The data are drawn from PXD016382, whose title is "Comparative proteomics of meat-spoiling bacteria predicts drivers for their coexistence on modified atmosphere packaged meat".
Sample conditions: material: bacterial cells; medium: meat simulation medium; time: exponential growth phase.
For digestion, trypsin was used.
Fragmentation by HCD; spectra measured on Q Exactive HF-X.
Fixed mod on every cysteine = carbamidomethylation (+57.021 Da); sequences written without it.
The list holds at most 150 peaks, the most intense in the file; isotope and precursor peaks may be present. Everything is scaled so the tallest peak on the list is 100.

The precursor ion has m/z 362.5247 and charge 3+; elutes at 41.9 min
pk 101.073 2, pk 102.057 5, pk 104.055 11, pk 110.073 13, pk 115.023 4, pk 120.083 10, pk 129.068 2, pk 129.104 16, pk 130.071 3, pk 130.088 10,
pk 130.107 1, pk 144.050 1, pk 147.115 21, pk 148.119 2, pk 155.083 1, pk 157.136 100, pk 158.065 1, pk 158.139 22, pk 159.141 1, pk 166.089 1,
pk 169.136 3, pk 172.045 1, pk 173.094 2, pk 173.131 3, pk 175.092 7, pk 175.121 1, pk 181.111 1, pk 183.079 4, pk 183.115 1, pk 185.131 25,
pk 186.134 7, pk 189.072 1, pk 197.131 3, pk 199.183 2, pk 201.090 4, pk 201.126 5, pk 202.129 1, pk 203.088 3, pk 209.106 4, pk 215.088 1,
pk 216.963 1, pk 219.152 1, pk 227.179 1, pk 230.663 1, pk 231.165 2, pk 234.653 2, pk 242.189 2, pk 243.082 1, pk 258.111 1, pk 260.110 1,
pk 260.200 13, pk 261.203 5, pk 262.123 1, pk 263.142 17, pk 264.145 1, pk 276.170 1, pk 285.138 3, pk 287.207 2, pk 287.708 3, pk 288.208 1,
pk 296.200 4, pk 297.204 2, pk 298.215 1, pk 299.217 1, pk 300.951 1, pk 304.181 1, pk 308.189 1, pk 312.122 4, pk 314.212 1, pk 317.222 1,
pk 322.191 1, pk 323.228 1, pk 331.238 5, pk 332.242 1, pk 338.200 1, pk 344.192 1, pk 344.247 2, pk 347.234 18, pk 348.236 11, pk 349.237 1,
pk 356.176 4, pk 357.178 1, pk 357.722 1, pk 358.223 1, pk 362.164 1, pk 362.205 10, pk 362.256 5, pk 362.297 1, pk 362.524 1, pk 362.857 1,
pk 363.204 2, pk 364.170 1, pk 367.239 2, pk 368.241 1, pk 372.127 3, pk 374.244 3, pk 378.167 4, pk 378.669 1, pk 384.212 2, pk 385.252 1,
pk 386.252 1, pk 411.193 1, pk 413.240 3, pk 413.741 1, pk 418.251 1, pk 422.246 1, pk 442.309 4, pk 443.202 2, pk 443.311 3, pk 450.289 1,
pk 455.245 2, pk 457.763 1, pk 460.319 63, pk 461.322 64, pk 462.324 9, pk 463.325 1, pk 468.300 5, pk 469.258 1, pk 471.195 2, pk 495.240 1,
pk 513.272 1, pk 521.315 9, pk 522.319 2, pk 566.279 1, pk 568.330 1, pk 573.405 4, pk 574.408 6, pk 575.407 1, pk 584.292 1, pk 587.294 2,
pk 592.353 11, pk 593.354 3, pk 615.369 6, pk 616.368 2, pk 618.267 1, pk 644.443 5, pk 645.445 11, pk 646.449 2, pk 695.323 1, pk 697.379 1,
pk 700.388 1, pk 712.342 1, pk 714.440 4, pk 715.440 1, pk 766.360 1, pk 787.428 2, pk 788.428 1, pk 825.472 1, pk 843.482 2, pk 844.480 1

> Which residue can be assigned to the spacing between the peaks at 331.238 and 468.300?
The match is histidine (H): gap 137.062, residue mass 137.059.

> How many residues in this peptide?
The peptide is 9 residues long.

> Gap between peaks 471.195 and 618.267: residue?
Between the peaks lies a gap of 147.072, matching phenylalanine (F), for which the residue mass is 147.068.

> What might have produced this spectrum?
* YYGSFHALK | confident, 99%

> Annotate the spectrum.
147.115 is y1 | 129.104 is y1-H2O | 260.200 is y2 | 110.073 is H immonium | 130.088 is y1-NH3 | 120.083 is F immonium | 615.369 is y5 | 261.203 is y2 13C | 468.300 is y4 | 331.238 is y3 | 378.167 is b6 2+ | 443.202 is a4 | 148.119 is y1 13C | 242.189 is y2-H2O | 471.195 is b4 | 616.368 is y5 13C | 234.653 is y4 2+ | 130.107 is y1-H2O 13C | 362.524 is parent 3+ | 308.189 is y5 2+ | 378.669 is b6 2+ 13C | 314.212 is y3-NH3 | 618.267 is b5 | 450.289 is y4-H2O | 332.242 is y3 13C | 362.857 is parent 3+ 13C

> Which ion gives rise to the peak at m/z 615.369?
m/z 615.369: y5, the last 5 residues (FHALK), charge 1+.

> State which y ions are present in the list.
y1, y2, y3, y4 and y5.